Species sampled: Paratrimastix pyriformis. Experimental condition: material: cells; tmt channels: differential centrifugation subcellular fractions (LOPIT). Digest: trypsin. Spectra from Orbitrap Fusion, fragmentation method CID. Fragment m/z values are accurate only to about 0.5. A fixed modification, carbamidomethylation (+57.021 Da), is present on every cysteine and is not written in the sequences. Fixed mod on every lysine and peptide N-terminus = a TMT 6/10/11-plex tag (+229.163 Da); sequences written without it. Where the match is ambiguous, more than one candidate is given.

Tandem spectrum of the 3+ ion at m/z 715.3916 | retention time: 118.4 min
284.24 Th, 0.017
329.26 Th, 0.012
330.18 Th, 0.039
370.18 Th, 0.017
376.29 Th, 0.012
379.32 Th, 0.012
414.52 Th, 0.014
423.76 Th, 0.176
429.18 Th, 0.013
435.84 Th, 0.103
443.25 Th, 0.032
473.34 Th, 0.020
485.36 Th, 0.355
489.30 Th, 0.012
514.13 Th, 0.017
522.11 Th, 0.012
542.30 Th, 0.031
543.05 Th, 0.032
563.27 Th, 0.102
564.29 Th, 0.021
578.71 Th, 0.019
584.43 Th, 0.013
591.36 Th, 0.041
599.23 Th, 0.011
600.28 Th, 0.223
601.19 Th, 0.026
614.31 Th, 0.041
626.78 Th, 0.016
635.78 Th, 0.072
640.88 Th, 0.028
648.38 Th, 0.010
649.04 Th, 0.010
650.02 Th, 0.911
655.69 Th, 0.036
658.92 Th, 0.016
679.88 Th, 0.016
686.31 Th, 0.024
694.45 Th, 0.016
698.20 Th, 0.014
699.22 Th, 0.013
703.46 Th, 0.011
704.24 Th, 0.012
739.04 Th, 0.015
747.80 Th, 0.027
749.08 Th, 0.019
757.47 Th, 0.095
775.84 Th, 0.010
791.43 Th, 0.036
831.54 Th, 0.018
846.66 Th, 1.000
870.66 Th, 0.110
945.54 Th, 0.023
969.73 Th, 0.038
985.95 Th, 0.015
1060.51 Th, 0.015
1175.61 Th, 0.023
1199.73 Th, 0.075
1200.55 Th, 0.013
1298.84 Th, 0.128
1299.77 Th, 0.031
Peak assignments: y7^2 = 423.76, b7^2 = 435.84, b2 = 443.25, b8^2 = 485.36, b3 = 542.30, b9^2 = 543.05, y4 = 563.27, y4 M+1 = 564.29, b10-H2O^2 = 591.36, b10^2 = 600.28, b11-H2O^2 = 640.88, b11^2 = 650.02, b5 = 686.31, b6 = 757.47, b14^2 = 791.43, y7 = 846.66, b7 = 870.66, y8 = 945.54, b8 = 969.73, y10 = 1175.61, b10 = 1199.73, b10 M+1 = 1200.55, b11 = 1298.84, b11 M+1 = 1299.77
Rank 1: VNVGSALVDDVPVSPQYR
How sure: 99%
Modifications: only the fixed ones; Chemical formula: C92[13C]4H155N24[15N]O30; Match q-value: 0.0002; Protein match: ATP-grasp domain-containing protein (PAPYR_3956, A0ABQ8UL09); Species: Paratrimastix pyriformis; Stretches of unproven order: V1-N2, G4-S5, P12-S14, P15-R18